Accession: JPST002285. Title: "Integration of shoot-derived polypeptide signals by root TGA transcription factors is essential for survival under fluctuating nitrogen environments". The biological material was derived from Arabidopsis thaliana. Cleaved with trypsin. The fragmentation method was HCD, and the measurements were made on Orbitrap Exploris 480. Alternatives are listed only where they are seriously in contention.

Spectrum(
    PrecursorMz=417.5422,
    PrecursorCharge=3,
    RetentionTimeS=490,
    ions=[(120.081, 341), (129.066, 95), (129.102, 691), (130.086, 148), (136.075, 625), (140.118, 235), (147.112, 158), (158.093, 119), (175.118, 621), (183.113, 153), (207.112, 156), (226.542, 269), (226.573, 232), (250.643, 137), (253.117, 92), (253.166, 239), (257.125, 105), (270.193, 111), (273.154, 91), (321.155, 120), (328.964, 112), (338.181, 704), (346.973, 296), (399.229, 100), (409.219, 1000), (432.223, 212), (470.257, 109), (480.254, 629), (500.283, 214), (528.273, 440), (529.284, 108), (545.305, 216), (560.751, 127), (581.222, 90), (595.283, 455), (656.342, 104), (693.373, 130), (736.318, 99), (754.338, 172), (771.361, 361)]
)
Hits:
1. LREEQDAAYR (prob. 0.99)
Modifications: none; Elemental formula: C52H83N17O19; Precursor mass error: -0.3 ppm; Intensity explained: 59%; Bonds covered: 8 of 9; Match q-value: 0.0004; Neutral mass: 1249.605 Da; Residues the ladder does not order: L1-R2
Peak identities:
y1 175.118
y2 338.181
y3 409.219
y4 480.254
y5 595.283
b2 270.193
b3 399.229
b4 528.273
b5 656.342
b6 771.361
y1-NH3 158.093
y2-NH3 321.155
y9-NH3 2+ 560.751
b2-NH3 253.166
b6-NH3 754.338
a4 500.283
immonium Y 136.075